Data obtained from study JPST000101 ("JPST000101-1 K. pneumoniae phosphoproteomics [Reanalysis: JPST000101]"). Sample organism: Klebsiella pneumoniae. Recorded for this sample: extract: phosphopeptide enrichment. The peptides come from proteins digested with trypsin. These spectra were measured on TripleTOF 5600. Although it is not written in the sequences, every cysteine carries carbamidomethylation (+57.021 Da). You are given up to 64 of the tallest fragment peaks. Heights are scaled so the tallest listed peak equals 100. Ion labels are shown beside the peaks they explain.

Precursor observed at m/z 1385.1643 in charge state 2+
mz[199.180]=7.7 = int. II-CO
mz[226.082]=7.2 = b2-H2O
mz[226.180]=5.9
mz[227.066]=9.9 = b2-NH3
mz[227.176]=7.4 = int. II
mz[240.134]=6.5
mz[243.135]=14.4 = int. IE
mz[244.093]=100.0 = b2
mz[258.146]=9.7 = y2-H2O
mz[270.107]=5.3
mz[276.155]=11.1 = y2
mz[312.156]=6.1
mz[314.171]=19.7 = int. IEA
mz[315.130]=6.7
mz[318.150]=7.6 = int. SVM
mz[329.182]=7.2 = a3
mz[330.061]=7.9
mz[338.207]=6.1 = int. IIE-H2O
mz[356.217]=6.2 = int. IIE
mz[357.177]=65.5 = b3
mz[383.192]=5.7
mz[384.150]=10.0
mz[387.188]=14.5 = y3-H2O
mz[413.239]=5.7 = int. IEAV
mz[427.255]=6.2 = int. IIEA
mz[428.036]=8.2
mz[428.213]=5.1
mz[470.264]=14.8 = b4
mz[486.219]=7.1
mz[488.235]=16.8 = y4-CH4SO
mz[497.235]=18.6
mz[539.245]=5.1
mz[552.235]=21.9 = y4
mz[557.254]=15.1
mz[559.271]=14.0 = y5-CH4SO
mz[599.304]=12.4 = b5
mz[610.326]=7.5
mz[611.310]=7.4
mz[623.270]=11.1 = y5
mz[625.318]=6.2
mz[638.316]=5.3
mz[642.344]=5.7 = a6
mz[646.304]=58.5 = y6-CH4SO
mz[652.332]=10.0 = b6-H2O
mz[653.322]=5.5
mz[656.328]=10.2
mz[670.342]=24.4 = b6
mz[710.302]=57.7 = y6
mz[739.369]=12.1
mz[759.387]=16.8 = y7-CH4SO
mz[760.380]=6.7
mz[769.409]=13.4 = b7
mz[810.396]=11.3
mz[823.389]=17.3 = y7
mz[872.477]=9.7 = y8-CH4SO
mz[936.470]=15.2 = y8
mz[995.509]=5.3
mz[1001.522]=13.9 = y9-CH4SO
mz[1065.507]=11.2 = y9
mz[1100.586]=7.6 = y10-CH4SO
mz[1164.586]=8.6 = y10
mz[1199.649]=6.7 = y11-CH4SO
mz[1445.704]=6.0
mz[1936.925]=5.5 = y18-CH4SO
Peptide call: DQIIEAVSAM(+15.99)SVMDVVELISAM(+15.99)EEK
Chance of being right: 0.50
Next best: DQIIEAVSAMSVM(+15.99)DVVELISAM(+15.99)EEK, 0.50
Localization is not certain.
Protein: Large ribosomal subunit protein bL12 (rplL, A6TGN9)
Residues: 6-30
Protein's organism: Klebsiella pneumoniae